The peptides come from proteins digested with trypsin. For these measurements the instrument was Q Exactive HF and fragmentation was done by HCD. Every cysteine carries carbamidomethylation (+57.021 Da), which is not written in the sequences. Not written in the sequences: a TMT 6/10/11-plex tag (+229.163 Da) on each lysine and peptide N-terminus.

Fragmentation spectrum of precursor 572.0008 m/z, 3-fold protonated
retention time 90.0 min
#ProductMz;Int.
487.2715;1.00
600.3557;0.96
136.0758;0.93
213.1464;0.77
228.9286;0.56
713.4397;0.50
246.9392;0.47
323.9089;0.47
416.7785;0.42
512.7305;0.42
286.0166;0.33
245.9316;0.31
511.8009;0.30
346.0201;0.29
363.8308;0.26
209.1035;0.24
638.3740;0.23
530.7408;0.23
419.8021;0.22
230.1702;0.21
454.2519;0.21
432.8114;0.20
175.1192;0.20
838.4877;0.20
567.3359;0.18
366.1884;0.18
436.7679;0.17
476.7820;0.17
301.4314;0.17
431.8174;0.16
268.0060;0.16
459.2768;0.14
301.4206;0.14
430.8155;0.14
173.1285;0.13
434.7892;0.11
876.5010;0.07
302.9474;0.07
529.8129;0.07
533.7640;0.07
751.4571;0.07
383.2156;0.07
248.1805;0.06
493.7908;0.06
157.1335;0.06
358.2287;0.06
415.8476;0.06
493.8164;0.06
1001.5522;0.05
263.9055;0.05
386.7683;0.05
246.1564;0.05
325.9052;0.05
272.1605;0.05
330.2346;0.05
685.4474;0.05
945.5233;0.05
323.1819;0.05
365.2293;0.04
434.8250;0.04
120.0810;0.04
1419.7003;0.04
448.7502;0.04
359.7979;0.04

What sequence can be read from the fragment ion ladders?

The uncharged mass of the precursor at m/z 572.0008 (3+) is 1712.981 Da.

Take water plus a proton (19.018) as the start and read the y series from the C-terminus:
y1 175.1192: +156.1014 = R
y2 246.1564: +71.0372 = A
y3 383.2156: +137.0592 = H
y4 454.2519: +71.0363 = A
y5 567.3359: +113.0840 = L/I
y6 638.3740: +71.0381 = A
y7 751.4571: +113.0831 = L/I
y8 838.4877: +87.0306 = S
y9 1001.5522: +163.0645 = Y
Final y -> MH+: 712.44 = an open gap

b series, reading in from the N-terminus, initial value a proton (1.007):
b(n) 358.2287: +357.2214 = tentatively Q, or A + G, after taking off the terminal +229.16, order unknown
b(n) 487.2715: +129.0428 = E
b(n) 600.3557: +113.0842 = L/I
b(n) 713.4397: +113.0840 = L/I
b(n) 876.5010: +163.0613 = Y

So far the sequence reads [357.2214 Da]ELLYSLALAHAR, with masses in place of the unread parts. I and L are not distinguished.

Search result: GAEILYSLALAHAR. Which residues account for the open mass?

Gap 357.2214 -> (tmt)-GA (357.222)
Its calculated mass is 1712.978 Da, and the precursor gives 1712.981.

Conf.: very strong, 99%
Assigned peaks: y1 = 175.1192; y2 = 246.1564; y3 = 383.2156; y4 = 454.2519; y5 = 567.3359; y6 = 638.3740; y7 = 751.4571; y8 = 838.4877; y9 = 1001.5522; b2 = 358.2287; b3 = 487.2715; b4 = 600.3557; b5 = 713.4397; b6 = 876.5010; y3-NH3 = 366.1884; b7-H2O = 945.5233; a2 = 330.2346; a3 = 459.2768; a5 = 685.4474; internal SLA = 272.1605; imm Y = 136.0758; whole tag = 230.1702